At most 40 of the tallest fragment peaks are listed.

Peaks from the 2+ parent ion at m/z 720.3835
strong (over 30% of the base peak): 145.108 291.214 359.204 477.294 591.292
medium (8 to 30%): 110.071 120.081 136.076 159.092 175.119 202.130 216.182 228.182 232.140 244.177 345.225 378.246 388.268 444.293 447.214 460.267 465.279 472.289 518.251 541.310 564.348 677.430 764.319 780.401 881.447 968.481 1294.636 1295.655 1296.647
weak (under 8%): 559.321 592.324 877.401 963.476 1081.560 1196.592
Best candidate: [iTRAQ4plex]-VDLSTSTDWK[iTRAQ4plex] [near certain]
Modifications: an iTRAQ 4-plex tag on the N-terminus and an iTRAQ 4-plex tag on K10 | Calculated monoisotopic mass: 1438.7547 Da | Precursor mass error: -1.6 ppm | Bond coverage: 8 of 9 | Measured neutral mass: 1438.752 Da | Order not fixed by the main ion series: S6-T7
Annotation:
- y2, 477.294
- y1, 291.214
- b2, 359.204
- cleaved tag, 145.108
- b3, 472.289
- y7, 968.481
- y2-17, 460.267
- b4-18, 541.310
- y5, 780.401
- b1, 244.177
- a3, 444.293
- a1, 216.182
- y6, 881.447
- Imm-W, 159.092
- b4, 559.321
- y3, 592.324
- y8, 1081.560
- y9, 1196.592
- b8, 963.476

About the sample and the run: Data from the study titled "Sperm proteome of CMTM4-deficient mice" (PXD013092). Sample: Mus musculus. Experimental condition: material: sperm; itraq mix: Cmtm4 knockout and wild type. The proteins underwent trypsin digestion. Spectra from Q Exactive.